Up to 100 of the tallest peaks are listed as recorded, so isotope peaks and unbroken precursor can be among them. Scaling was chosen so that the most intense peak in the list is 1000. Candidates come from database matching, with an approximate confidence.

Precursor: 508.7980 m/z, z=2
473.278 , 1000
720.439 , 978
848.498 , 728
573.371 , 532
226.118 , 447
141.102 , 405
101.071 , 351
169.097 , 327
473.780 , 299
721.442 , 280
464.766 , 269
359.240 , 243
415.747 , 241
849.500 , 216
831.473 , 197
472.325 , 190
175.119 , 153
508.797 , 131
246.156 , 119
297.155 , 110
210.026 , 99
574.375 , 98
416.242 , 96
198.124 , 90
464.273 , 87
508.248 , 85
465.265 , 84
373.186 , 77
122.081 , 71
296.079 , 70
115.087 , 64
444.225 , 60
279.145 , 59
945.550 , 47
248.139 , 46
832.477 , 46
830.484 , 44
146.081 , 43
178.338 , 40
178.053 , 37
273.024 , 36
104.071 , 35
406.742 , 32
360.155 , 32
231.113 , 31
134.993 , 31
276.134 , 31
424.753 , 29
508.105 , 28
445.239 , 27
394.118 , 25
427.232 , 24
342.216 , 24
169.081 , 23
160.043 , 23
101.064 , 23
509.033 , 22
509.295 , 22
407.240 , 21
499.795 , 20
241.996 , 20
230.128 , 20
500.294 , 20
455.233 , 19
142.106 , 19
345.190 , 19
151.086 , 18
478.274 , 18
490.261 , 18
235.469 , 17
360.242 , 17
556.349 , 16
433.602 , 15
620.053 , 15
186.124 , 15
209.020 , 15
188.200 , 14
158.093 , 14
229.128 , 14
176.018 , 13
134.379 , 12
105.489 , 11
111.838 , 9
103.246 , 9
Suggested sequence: APQFTILAR, 0.99
Modified residues: none; Bond coverage: 8 of 8; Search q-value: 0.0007; From protein: Ciliary microtubule associated protein 1B (CIMAP1B, A8MYP8); Position in protein: 199-207; Protein's organism: Homo sapiens; Measured neutral mass: 1015.581 Da; Order taken from the database: none
Marked peaks:
mz,ion
473.278,y8++
720.439,y6+
848.498,y7+
573.371,y5+
226.118,int. PQ
141.102,a2+
101.071,imm Q
169.097,b2+
473.780,y8++ M+1
721.442,y6+ M+1
464.766,y8-NH3++
359.240,y3+
415.747,y7-H2O++
849.500,y7+ M+1
831.473,y7-NH3+
472.325,y4+
175.119,y1+
508.797,prec++
246.156,y2+
297.155,b3+
574.375,y5+ M+1
416.242,y7-NH3++
198.124,int. PQ-CO
464.273,y8-H2O++
465.265,y8-NH3++ M+1
373.186,int. PQF
444.225,b4+
279.145,b3-H2O+
945.550,y8+
248.139,int. QF-CO
832.477,y7-NH3+ M+1
830.484,y7-H2O+
276.134,int. QF
424.753,y7++
342.216,y3-NH3+
509.295,prec++ M+1
499.795,prec-H2O++
500.294,prec-H2O++ M+1
142.106,a2+ M+1
151.086,b2-H2O+
360.242,y3+ M+1
556.349,y5-NH3+
158.093,y1-NH3+
229.128,y2-NH3+

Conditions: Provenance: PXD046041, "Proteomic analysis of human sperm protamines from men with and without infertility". This sample is of Homo sapiens origin. Sample details: material: sperm; extract: acid-extracted protamines, gel bands of protamine 1 and 2. enzyme=trypsin. Instrument used: Orbitrap Fusion Lumos.